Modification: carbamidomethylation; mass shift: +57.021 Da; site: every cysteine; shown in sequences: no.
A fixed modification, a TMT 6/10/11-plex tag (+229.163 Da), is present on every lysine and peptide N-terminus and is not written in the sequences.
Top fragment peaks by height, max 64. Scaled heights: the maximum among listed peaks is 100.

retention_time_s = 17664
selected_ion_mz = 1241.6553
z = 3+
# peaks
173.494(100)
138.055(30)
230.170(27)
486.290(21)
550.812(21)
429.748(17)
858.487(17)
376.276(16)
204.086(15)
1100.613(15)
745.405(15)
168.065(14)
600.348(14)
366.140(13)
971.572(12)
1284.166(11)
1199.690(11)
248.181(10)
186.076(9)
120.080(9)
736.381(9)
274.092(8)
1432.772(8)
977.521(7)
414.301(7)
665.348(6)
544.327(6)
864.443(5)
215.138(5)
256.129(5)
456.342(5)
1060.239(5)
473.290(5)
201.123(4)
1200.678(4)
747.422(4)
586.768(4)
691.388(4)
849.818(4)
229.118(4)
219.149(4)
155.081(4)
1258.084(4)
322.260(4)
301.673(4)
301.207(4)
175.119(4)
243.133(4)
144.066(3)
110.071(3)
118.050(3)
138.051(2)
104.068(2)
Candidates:
  ATAASNLIEVFVDGQSVMVEPGTTVLQACEK 90%
Modified residues: only the fixed ones
Calculated mass: 3721.9312 Da
Termini: one end was not made by the enzyme
Residues the ladder does not order: T2-A3, S5-N6, F11-E20, P21-V25, C29-E30
Annotation: 230.170 = tag ion; 858.487 = b7+; 376.276 = y1+; 1100.613 = b9+; 745.405 = b6+; 971.572 = b8+; 1199.690 = b10+; 120.080 = immonium F; 736.381 = y4+; 1432.772 = y11+; 977.521 = y6+; 665.348 = y3+; 544.327 = b4+; 864.443 = y5+; 256.129 = int PGT; 473.290 = b3+; 301.207 = b1+

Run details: This sample is of Sus scrofa domesticus origin. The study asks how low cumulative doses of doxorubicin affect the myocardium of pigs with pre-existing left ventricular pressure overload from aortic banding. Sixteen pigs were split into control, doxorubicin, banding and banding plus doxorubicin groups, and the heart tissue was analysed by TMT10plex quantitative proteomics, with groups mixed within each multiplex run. Sample conditions: strain: Large White; material: myocardial tissue. Digest: trypsin. How were the spectra acquired? On Orbitrap Fusion, using HCD.